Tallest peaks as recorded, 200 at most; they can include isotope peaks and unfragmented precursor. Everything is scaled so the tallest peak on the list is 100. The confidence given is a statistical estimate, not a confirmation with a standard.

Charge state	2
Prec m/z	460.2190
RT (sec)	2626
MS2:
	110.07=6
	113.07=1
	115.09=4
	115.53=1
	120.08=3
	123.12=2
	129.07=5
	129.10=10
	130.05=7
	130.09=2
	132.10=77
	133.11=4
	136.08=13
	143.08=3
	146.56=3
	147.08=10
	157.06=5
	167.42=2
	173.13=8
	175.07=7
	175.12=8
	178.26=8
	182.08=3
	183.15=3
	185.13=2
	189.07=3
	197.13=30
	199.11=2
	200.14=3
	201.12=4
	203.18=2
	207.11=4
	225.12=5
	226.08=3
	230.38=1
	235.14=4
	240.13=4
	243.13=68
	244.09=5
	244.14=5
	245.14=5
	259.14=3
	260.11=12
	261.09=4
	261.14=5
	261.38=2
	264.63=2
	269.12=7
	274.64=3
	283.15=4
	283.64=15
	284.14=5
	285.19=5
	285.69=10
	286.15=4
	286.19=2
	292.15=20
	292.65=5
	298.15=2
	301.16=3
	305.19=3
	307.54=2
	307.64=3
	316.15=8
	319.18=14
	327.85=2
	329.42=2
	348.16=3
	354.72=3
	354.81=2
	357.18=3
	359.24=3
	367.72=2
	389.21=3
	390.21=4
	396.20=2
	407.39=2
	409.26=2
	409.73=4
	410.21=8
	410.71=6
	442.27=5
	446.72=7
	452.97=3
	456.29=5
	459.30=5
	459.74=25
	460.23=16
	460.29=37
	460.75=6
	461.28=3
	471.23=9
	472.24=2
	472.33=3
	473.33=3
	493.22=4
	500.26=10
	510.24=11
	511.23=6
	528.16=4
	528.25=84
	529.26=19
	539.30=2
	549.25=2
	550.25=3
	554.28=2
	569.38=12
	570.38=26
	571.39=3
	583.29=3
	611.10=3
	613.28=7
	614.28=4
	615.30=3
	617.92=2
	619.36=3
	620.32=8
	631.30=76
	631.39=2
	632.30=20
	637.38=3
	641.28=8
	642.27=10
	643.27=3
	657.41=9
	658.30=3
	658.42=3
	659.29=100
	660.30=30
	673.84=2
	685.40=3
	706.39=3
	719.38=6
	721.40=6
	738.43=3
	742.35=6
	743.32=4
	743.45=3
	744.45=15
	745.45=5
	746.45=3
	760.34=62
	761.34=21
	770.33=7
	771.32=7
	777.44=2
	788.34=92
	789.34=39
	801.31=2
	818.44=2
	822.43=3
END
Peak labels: b6 at 659.29, b7 at 788.34, b5 at 528.25, y1 at 132.10, a6 at 631.30, y2-H2O at 243.13, a7 at 760.34, b7 isotope at 789.34, b6 isotope at 660.30, a7 isotope at 761.34, a6 isotope at 632.30, b5 isotope at 529.26, b5-H2O at 510.24, b6-NH3 at 642.27, a5 at 500.26, b4 at 471.23, b6-H2O at 641.28, b2-NH3 at 269.12, b7-H2O at 770.33, y2-H2O isotope at 244.14, y2 at 261.14, y1 isotope at 133.11, b2 at 286.15, int. ME at 261.09, b6-NH3 isotope at 643.27, int. GM at 189.07, b5++ at 264.63
ID: ERANGMEL (99%)
Molecular formula: C36H62N12O14S | Theoretical neutral mass: 918.4229 Da | Mass error: +0.6 ppm | Share of listed intensity explained: 54% | Measured neutral mass: 918.423 Da

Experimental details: Taxon: Homo sapiens. Experimental condition: clinical group: acute myeloid leukemia; extract: HLA-bound peptides (immunoprecipitation). The analysis was done without digesting the sample with a protease. The experiment used HCD for fragmentation.